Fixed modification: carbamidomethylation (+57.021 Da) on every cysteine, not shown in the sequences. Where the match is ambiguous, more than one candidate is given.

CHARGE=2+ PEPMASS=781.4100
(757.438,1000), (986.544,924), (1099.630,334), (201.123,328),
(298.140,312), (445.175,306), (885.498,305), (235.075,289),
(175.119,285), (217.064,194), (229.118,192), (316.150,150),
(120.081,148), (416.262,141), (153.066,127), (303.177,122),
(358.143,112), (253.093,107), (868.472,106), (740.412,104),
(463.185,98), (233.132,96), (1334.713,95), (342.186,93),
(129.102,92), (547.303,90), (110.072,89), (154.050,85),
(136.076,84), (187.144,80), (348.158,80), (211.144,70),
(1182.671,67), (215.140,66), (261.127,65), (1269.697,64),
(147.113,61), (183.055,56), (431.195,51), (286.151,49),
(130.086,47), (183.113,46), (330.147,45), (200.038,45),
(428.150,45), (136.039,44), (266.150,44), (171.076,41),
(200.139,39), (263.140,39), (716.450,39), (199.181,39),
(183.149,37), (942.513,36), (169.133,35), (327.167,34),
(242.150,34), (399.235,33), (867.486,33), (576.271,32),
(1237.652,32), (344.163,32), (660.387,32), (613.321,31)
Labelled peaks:
y1	175.119
internal PL-CO	183.149
internal IT-CO	187.144
a2	201.123
internal PL	211.144
internal IT	215.140
internal SM(ox)-H2O	217.064
b2	229.118
internal M(ox)I-CO	233.132
internal SM(ox)	235.075
internal LQ	242.150
internal M(ox)I	261.127
y2-NH3	286.151
b3-H2O	298.140
y2	303.177
b3	316.150
internal TQP	327.167
internal LSM(ox)-H2O	330.147
internal PLM	342.186
internal LSM(ox)	348.158
y3-NH3	399.235
y3	416.262
b4-H2O	445.175
b4	463.185
y4	547.303
b5	576.271
b6-CH4SO	613.321
y5	660.387
y6-NH3	740.412
y6	757.438
y7-NH3	868.472
y7	885.498
y8	986.544
y9	1099.630
y10-CH4SO	1182.671
y11-CH4SO	1269.697
Top hit: DLSM(ox)ITQPLMLQR
Probability: 0.99
Explained intensity: 78% | Cleavages seen: 11 of 12 | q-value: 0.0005 | From protein: Extended synaptotagmin-1 isoform X1 (LOC118262409, A0A9R0EFH1) | Residues: 542-554 | Species: Spodoptera frugiperda | Stretches of unproven order: D1-L2

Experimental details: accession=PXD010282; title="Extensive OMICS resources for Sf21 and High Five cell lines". Organisms in this study: Spodoptera frugiperda and Trichoplusia ni. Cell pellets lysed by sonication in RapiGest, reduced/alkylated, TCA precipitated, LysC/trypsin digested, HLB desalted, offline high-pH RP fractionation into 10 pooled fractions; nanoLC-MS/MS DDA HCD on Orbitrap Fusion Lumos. Sample details: strain: Sf21; material: cells; extract: tryptic peptides, high pH reversed-phase prefractionated; method: MaxQuant Andromeda peak list, HCD FTMS. Proteins were proteolysed with trypsin. Fragments with a clear isotope pattern were recalculated as singly charged ions.